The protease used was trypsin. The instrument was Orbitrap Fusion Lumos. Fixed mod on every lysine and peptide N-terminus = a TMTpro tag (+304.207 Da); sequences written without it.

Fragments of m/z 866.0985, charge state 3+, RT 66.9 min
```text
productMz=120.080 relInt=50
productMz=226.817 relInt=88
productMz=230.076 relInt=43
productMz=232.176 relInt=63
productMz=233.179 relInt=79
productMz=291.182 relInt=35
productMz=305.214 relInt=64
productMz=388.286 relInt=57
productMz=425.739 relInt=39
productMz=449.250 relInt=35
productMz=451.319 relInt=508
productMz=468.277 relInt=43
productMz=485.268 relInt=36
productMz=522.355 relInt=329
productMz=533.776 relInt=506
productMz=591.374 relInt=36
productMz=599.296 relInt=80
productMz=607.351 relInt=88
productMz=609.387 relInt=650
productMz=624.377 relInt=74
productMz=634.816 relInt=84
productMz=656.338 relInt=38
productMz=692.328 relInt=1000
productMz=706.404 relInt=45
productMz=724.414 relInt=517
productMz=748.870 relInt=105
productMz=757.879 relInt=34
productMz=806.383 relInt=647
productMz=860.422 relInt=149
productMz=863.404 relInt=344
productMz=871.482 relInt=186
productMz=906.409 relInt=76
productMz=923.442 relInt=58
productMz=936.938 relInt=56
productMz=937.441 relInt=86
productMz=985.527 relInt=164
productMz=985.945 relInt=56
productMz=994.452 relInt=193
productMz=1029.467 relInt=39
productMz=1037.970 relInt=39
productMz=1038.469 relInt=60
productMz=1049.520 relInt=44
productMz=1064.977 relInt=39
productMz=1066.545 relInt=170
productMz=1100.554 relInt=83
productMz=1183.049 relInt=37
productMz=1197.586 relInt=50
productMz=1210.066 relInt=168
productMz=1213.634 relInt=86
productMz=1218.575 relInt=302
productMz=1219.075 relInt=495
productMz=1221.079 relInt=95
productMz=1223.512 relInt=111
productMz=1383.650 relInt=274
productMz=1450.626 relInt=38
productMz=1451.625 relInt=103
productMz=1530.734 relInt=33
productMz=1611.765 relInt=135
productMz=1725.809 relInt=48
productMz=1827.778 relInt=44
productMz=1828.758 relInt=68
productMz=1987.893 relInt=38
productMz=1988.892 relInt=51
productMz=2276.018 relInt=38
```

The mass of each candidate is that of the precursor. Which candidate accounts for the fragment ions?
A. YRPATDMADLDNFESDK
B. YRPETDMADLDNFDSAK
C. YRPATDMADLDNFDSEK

Option B. Counting the matched b and y ions gives 3 for A, 28 for B and 3 for C.

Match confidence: confident, 99%
Matched peaks: 692.328 -> b9²⁺; 609.387 -> y3; 806.383 -> b11²⁺; 724.414 -> y4; 451.319 -> y1; 533.776 -> b6²⁺; 863.404 -> b12²⁺; 522.355 -> y2; 1383.650 -> b9; 994.452 -> b14²⁺; 871.482 -> y5; 1066.545 -> b6; 985.527 -> y6; 860.422 -> p-NH3³⁺; 1611.765 -> b11; 748.870 -> b10²⁺; 607.351 -> b2-NH3; 937.441 -> b13²⁺ iso1; 1213.634 -> y8; 634.816 -> b8²⁺; 1100.554 -> y7; 599.296 -> b7²⁺; 624.377 -> b2; 305.214 -> intact tag; 1038.469 -> b15²⁺ iso1; 985.945 -> b14-NH3²⁺; 936.938 -> b13²⁺; 1988.892 -> b14 iso1; 1197.586 -> b7; 120.080 -> immonium F; 1725.809 -> b12; 706.404 -> y4-H2O; 1049.520 -> b6-NH3; 230.076 -> DN internal; 468.277 -> b1; 1064.977 -> b16-NH3²⁺; 425.739 -> b4²⁺; 1037.970 -> b15²⁺; 1987.893 -> b14; 591.374 -> y3-H2O; 1530.734 -> y11